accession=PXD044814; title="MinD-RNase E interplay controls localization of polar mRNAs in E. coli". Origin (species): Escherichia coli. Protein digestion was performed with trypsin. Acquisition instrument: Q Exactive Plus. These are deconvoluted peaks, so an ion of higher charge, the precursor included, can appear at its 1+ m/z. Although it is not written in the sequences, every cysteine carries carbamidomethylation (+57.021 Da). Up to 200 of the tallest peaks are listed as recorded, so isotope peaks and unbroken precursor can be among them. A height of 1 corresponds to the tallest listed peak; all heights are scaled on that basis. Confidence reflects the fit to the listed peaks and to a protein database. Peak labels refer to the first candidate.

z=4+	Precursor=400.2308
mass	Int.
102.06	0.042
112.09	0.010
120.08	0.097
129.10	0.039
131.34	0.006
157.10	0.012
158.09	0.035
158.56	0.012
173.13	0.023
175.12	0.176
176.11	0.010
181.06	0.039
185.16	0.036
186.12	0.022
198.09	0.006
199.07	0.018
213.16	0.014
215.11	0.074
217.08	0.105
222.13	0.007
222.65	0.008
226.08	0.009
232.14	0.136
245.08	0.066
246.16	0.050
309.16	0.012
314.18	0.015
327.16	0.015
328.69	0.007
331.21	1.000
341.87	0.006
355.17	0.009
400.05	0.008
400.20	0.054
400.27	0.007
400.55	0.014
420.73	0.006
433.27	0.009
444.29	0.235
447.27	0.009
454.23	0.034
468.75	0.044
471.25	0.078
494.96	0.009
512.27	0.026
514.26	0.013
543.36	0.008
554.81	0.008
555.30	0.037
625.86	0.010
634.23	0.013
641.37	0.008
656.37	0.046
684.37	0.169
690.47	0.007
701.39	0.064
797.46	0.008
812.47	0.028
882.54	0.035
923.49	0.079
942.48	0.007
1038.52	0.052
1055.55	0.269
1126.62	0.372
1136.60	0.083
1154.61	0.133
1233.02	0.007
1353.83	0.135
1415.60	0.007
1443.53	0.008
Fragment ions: [(175.12, "y1+"), (232.14, "y2+"), (331.21, "y3+"), (444.29, "y4+"), (222.65, "y4++"), (543.36, "y5+"), (1353.83, "y12+"), (494.96, "y13+++"), (245.08, "b2+"), (514.26, "b4+"), (684.37, "b6+"), (812.47, "b7+"), (471.25, "b8++"), (1055.55, "b9+"), (1154.61, "b10+"), (158.09, "y1-NH3+"), (215.11, "y2-NH3+"), (314.18, "y3-NH3+"), (923.49, "b8-H2O+"), (1038.52, "b9-NH3+"), (1136.60, "b10-H2O+"), (217.08, "a2+"), (656.37, "a6+"), (1126.62, "a10+"), (129.10, "internal VG-CO"), (157.10, "internal VG"), (185.16, "internal VI-CO"), (213.16, "internal VI"), (102.06, "imm(E)"), (112.09, "imm(R-NH3)")]
Likeliest peptide: DELRGLKENVIVGR, 0.99
PTMs: none; Mass error: -0.4 ppm; Share of listed intensity explained: 82%; Bonds covered: 11 of 13; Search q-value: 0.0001; From protein: DNA-directed RNA polymerase subunit beta' (rpoC, P0A8T8); Organism: Escherichia coli; Residues the ladder does not order: L3-R4, G5-L6